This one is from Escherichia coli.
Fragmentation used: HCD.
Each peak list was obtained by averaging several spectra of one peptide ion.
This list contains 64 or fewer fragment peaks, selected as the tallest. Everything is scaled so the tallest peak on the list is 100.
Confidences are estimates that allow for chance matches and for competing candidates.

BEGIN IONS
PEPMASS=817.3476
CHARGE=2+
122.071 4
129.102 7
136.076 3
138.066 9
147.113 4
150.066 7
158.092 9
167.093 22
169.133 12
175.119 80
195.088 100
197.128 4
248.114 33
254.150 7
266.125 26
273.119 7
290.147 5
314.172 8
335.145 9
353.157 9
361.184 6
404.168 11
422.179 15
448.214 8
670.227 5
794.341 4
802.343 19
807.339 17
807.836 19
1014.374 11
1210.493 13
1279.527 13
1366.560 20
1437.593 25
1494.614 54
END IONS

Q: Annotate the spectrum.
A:
* 195.09 = b2
* 175.12 = y1
* 248.11 = b3-18
* 266.13 = b3
* 167.09 = a2
* 169.13 = int. PV-28
* 335.15 = b4-18
* 353.16 = b4
* 158.09 = y1-17
* 448.21 = y4
* 254.15 = int. PVG
* 273.12 = y2-17
* 361.18 = y3
* 290.15 = y2
* 197.13 = int. PV
* 794.34 = y8

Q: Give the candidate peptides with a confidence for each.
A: HGASCPVGMGVSCSADR
Confidence in the match: 99%

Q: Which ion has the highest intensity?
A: The peak at m/z 195.088 is assigned to b2, which represents the first 2 residues (HG), charge 1+.

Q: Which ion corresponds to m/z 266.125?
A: mz=266.125; ion=b3; description=the first 3 residues (HGA), charge 1+

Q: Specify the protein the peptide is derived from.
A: Fumarate hydratase class I, aerobic (fumA, P0AC33), residues 306 to 322; it is shared, with other genes numbering 1.

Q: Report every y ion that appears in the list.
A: y1, y2, y3, y4 and y8.